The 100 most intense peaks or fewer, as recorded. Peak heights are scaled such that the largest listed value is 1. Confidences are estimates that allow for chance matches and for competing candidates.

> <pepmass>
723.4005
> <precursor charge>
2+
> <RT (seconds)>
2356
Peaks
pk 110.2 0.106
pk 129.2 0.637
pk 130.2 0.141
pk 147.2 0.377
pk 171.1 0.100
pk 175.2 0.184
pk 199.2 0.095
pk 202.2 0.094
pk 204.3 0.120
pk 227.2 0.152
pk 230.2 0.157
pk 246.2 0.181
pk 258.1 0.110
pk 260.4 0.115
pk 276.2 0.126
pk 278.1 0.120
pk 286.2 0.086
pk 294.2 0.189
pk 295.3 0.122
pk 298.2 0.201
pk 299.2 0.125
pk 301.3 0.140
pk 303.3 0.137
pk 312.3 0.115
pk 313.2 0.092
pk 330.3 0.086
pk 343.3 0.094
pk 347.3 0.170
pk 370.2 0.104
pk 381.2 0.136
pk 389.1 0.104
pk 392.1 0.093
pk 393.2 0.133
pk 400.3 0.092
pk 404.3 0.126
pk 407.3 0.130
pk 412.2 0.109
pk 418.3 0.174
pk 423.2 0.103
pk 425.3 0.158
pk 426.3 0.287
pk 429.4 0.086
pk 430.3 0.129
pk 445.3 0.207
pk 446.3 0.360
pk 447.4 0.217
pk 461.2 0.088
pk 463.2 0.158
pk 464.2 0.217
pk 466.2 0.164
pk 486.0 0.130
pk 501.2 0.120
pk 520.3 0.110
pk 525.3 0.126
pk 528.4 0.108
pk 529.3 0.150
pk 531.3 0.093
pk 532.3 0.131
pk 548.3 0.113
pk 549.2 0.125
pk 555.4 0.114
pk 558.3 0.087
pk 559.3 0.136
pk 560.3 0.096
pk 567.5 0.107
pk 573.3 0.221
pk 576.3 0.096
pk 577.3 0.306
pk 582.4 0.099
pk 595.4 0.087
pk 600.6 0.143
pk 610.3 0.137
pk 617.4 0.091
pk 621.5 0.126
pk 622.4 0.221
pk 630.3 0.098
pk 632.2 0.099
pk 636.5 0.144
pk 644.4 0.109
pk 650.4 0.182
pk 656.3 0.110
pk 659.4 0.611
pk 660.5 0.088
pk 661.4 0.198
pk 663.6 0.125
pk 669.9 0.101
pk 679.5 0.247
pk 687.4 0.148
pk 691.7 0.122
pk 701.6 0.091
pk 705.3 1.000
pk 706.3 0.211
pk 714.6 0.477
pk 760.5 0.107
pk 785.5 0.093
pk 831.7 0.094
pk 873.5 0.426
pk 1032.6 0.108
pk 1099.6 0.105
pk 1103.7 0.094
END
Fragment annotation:
mz,ion
147.2,y1 +K
276.2,y2 +E
661.4,y6
760.5,y7 +V
831.7,y8 +A
1032.6,y10 +SN
1103.7,y11 +A
659.4,y13^2 +TI
230.2,b2 +KT
343.3,b3 +I
501.2,b5 +AS
785.5,b8 +NAV
129.2,y1-H2O
202.2,a2
714.6,parent-H2O^2
Putative peptide: KTIASNAVTINGEK (99%)
Modified residues: none
Formula: C61H108N18O22
Monoisotopic mass: 1444.7886 Da
Error: -1.5 ppm

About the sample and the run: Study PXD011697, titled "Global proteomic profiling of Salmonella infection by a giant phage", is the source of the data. Taxonomy: Salmonella phage SPN3US. Recorded for this sample: material: cells; medium: M9CA medium with glucose. Protease used: trypsin. These spectra were measured on Orbitrap Fusion Lumos. Fragment masses are of low resolution, good to about 0.5 m/z.